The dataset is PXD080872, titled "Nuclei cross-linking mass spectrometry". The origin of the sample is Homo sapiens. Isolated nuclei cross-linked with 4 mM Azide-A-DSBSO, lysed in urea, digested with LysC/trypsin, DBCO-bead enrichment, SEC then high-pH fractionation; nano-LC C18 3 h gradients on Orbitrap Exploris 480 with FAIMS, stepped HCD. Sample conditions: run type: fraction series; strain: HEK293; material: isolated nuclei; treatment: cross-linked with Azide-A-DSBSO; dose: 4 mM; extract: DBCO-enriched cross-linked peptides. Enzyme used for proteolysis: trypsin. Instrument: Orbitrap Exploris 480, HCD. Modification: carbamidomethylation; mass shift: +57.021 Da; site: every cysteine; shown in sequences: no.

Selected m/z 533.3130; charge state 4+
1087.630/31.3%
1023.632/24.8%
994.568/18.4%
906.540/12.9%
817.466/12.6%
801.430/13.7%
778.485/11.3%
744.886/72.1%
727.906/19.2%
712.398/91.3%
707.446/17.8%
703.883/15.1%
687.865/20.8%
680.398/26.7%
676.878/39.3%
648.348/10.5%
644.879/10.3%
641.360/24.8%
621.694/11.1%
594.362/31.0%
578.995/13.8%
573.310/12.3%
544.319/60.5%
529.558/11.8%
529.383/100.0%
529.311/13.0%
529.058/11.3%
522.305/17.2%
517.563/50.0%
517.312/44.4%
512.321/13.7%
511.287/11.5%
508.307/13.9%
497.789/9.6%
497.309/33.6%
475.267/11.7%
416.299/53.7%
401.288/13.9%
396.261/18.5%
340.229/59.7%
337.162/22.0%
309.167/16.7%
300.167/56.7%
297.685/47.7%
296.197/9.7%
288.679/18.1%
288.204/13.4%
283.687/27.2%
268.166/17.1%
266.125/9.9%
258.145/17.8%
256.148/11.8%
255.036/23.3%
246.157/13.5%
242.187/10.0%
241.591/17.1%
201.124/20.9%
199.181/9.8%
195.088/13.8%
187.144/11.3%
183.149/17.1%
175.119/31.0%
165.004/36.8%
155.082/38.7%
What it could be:
- GPLKTPIAAGHPSM[Oxidation]NLLLRK	very strong
Formula: C95H164N28O25S; Cleavages seen: 14 of 19; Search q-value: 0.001; From protein: Isocitrate dehydrogenase [NAD] subunit alpha, mitochondrial (IDH3A, P50213); Protein's organism: Homo sapiens; Residues whose order the peaks leave open: G1-P2, P12-M14, L18-K20
Annotated peaks: y4 529.383, y13^2 712.398, b15^2 744.886, y9^2 544.319, y3 416.299, parent-64^4+i 517.563, b6^2 297.685, parent-64^4 517.312, y12^2 676.878, b2 155.082, b5 497.309, y9 1087.630, b6 594.362, y13-64^2 680.398, y11^2 641.360, y9-64 1023.632, internal AAGH 337.162, b14^2 687.865, b4 396.261, b6-18^2 288.679, b7 707.446, b11^2 522.305, b3 268.166, y13-17^2 703.883, y16^3 578.995, internal GH 195.088, y9-64^2 512.321, b16^2 801.430, parent-17^4+i 529.311, b10 906.540, y15^2 817.466, parent-17^4+2i 529.558, y13^3 475.267, parent-17^4 529.058, b8 778.485, y17^3 621.694, y12-64^2 644.879, internal LK 242.187, internal AGH 266.125